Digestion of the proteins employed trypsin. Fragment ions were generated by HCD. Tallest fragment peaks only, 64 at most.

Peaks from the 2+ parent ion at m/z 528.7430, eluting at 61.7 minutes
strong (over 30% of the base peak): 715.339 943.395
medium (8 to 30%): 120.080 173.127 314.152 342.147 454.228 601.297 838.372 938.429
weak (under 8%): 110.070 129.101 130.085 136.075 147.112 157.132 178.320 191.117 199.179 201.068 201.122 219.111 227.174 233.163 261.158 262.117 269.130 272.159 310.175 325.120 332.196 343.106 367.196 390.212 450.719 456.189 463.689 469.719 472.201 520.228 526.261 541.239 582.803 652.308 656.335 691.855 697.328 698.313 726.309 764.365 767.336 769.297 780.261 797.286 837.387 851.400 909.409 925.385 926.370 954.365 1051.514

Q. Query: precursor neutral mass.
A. 1055.471 Da, from (m/z − 1.00728) × 2.

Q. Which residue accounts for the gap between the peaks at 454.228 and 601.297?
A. gap=147.069; residue=phenylalanine (F); residue mass=147.068

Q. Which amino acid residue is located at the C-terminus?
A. Lysine, K.

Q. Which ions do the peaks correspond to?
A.
147.112	y1
310.175	y2
367.196	y3
454.228	y4
601.297	y5
715.339	y6
943.395	y7
472.201	y7^2
342.147	b2
456.189	b3
129.101	y1-18
130.085	y1-17
697.328	y6-18
698.313	y6-17
925.385	y7-18
926.370	y7-17
463.689	y7-17^2
314.152	a2
520.228	prec-17^2
262.117	int. NF
343.106	int. C(+125.05)N
120.080	F immonium
136.075	Y immonium

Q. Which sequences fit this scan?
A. IC(+125.05)NFSGYK (0.99)

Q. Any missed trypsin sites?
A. None were missed.

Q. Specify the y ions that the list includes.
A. y1, y2, y3, y4, y5, y6 and y7.